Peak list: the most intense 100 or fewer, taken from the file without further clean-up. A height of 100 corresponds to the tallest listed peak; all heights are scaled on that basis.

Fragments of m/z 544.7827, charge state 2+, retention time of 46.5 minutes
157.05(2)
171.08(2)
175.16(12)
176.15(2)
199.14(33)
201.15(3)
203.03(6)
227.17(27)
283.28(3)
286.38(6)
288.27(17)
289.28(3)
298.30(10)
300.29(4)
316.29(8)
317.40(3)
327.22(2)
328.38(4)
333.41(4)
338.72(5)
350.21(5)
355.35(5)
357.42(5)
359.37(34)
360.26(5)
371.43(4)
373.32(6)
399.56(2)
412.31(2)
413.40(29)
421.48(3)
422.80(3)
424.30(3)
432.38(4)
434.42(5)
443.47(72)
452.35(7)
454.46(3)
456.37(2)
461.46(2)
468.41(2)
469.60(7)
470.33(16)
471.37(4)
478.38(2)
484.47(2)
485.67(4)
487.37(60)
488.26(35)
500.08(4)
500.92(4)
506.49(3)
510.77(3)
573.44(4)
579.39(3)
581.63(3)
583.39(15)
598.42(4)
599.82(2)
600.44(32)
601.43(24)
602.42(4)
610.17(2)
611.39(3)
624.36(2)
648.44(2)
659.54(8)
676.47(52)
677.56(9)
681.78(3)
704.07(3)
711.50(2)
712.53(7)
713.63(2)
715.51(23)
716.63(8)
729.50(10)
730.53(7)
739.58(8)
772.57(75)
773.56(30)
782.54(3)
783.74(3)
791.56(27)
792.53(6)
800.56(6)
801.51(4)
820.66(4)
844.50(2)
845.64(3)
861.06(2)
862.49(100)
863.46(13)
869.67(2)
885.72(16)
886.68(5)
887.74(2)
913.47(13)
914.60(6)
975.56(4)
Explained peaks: 359.37 y3, 487.37 y4, 600.44 y5, 715.51 y6, 772.57 y7, 885.72 y8, 443.47 y8++, 316.29 b3, 373.32 b4, 729.50 b7, 800.56 b8, 913.47 b9, 298.30 b3-H2O, 583.39 b6-H2O, 711.50 b7-H2O, 782.54 b8-H2O, 175.16 y1 or a2, 288.27 y2 or a3, 470.33 y4-NH3 or b5-H2O, 360.26 y3 iso1, 716.63 y6 iso1, 773.56 y7 iso1, 886.68 y8 iso1, 914.60 b9 iso1
Best hit: SDLGDIQAIR with an M+1 precursor
Match confidence: strong
Formula: C45H78N14O17 | Calculated mass: 1086.5669 Da

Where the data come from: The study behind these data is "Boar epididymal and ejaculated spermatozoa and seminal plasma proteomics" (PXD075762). Origin (species): Sus scrofa domesticus. Experimental condition: strain: Pietrain; material: epididymal spermatozoa; health: mature fertile; fraction: gel band 17; extract: SDS extraction, SDS-PAGE in-gel tryptic digest. The digesting enzyme was trypsin. Instrument and fragmentation method: LTQ Orbitrap Velos, CID. Fragments were measured at unit resolution, so match them within 0.5 m/z.